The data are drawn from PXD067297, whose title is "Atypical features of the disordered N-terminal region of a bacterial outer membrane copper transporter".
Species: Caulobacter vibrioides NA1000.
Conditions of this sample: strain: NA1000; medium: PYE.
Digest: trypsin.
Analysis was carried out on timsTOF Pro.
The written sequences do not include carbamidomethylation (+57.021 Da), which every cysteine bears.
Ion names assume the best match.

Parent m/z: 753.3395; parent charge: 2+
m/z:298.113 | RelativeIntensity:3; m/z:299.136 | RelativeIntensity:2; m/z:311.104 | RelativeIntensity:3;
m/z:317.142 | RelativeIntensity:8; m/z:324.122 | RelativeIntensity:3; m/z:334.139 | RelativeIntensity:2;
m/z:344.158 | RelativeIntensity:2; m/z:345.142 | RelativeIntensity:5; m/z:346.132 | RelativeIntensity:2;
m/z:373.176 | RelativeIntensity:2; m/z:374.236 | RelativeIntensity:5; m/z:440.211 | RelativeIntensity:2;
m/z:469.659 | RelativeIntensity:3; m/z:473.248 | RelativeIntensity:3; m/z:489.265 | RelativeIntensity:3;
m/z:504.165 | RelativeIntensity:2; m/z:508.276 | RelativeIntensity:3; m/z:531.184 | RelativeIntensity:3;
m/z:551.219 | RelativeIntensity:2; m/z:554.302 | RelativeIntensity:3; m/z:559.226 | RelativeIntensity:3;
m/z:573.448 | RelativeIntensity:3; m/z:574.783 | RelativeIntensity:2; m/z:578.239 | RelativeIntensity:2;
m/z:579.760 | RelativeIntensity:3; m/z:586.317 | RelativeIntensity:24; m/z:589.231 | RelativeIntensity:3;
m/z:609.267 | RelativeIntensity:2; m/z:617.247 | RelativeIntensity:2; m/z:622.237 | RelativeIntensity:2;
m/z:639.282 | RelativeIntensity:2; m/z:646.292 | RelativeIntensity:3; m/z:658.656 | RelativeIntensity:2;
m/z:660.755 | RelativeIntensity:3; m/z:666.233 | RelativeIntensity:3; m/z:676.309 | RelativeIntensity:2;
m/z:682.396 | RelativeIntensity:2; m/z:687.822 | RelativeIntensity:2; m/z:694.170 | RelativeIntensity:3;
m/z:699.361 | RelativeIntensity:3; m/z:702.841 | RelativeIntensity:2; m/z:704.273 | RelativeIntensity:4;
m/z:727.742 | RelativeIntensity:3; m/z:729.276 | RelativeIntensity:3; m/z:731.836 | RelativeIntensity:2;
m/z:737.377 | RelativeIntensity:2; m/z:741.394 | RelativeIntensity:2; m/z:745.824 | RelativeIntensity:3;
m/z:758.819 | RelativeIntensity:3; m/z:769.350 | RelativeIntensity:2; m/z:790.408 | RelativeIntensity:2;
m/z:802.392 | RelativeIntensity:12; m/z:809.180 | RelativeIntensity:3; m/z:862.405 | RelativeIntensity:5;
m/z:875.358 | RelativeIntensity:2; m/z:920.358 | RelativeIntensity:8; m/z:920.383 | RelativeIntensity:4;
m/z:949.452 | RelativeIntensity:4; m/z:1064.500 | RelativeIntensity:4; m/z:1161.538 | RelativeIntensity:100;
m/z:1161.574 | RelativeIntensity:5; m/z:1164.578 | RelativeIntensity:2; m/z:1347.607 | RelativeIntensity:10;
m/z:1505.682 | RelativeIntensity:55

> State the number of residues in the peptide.
The peptide is 14 residues long.

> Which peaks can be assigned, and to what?
ion	m/z
y3 +NIK	374.24
y4 +D	489.27
y5 +P	586.32
y7 +DT	802.39
y8 +F	949.45
y9 +D	1064.50
y10 +P	1161.54
y12 +GE	1347.61
b4	345.14
b9	920.36
a4	317.14
int. PDNI	440.21

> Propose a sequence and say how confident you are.
1. SAGEPDFDTPDNIK, 99%

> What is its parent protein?
Aminotransferase (CCNA_01603, A0A0H3C8I0), residues 37 to 50.

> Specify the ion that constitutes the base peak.
Assignment for m/z 1161.538: y10, i.e. the last 10 residues (PDFDTPDNIK), charge 1+.

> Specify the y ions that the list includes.
y3, y4, y5, y7, y8, y9, y10 and y12.

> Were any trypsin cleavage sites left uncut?
The peptide contains none.